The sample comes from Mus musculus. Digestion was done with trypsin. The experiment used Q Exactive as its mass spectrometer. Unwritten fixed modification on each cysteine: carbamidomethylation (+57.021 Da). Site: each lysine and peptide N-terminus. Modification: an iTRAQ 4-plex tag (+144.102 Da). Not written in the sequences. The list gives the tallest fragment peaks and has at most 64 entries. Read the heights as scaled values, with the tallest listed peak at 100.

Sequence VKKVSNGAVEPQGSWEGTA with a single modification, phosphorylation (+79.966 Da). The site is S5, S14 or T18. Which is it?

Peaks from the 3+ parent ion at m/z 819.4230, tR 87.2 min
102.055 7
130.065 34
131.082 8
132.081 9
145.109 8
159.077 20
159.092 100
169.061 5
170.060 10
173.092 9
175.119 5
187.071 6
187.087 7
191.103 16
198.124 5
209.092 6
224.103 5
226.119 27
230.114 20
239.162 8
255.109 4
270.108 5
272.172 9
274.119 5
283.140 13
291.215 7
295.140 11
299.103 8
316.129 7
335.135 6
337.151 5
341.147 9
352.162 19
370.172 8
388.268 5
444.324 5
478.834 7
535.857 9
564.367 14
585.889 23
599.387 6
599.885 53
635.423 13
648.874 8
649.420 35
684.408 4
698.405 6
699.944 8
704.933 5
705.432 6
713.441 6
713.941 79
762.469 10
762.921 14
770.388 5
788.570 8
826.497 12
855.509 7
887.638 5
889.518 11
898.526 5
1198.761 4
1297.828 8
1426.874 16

For b8^2 at 648.874, b9^2 at 698.405 and b10^2 at 762.921, S5 gives a match and placement on S14 gives none. Evidence: y2 at 191.103, b8^2 at 648.874 and b10^2 at 762.921. Fits S5. Does not fit T18. So it is S5: VKKVS(+79.97)NGAVEPQGSWEGTA.

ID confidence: 99%
Ions assigned: 159.092 = imm. W, 713.941 = b10-98^2, 599.885 = b8-98^2, 649.420 = b9-98^2, 226.119 = int(PQ), 230.114 = y3-18, 159.077 = int(GT), 191.103 = y2, 1426.874 = b10-98, 564.367 = b7-98^2, 762.921 = b10^2, 283.140 = int(PQG), 826.497 = b12-98^2, 762.469 = b11-98^2, 535.857 = b6-98^2, 173.092 = y2-18, 788.570 = b3, 145.109 = cleaved tag, 131.082 = int(GT-28), 1297.828 = b9-98, 648.874 = b8^2, 370.172 = int(PQGS), 316.129 = int(WE), 102.055 = imm. E, 478.834 = b5-98^2, 187.071 = int(EG), 698.405 = b9^2, 169.061 = int(EG-18), 444.324 = b4^2, 274.119 = int(SW), 887.638 = b4, 898.526 = b14-98^2, 198.124 = int(PQ-28), 1198.761 = b8-98